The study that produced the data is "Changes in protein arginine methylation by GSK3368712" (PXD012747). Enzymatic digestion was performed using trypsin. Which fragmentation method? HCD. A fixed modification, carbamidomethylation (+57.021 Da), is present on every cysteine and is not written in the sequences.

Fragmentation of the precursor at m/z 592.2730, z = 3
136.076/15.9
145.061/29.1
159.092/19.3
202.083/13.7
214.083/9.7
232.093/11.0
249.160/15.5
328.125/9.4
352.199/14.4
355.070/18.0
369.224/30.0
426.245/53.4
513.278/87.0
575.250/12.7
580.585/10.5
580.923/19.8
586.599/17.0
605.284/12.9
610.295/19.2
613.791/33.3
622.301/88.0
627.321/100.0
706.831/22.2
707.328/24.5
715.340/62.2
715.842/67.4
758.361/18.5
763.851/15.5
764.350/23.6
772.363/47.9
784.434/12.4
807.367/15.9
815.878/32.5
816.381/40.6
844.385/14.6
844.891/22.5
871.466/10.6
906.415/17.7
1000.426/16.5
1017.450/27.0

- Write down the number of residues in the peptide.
  Its length is 17 residues.

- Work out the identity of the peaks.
  369.22 [y3], 426.25 [y4], 513.28 [y5], 627.32 [y6], 758.36 [y7], 622.30 [y12²⁺], 715.34 [y13²⁺], 772.36 [y14²⁺], 815.88 [y15²⁺], 844.39 [y16²⁺], 145.06 [b2], 232.09 [b3], 816.38 [b8], 1017.45 [b10], 352.20 [y3-NH3], 610.30 [y6-NH3], 613.79 [y12-NH3²⁺], 706.83 [y13-NH3²⁺], 763.85 [y14-NH3²⁺], 807.37 [y15-NH3²⁺], 214.08 [b3-H2O], 328.13 [b4-H2O], 1000.43 [b10-NH3], 586.60 [p-NH3³⁺], 202.08 [internal SN], 159.09 [immonium W], 707.33 [y13-NH3²⁺ 13C], 715.84 [y13²⁺ 13C], 764.35 [y14-NH3²⁺ 13C], 844.89 [y16²⁺ 13C]

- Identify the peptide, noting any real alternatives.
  {"SGSNWGR[Methyl]GSNMNSGPPR": "firm, 99%"}

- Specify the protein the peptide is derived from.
  pre-mRNA 3' end processing protein WDR33 (WDR33, Q9C0J8), residues 1309 to 1325.

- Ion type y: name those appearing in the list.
  y3, y4, y5, y6, y7, y12, y13, y14, y15 and y16.

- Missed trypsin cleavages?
  Zero missed sites.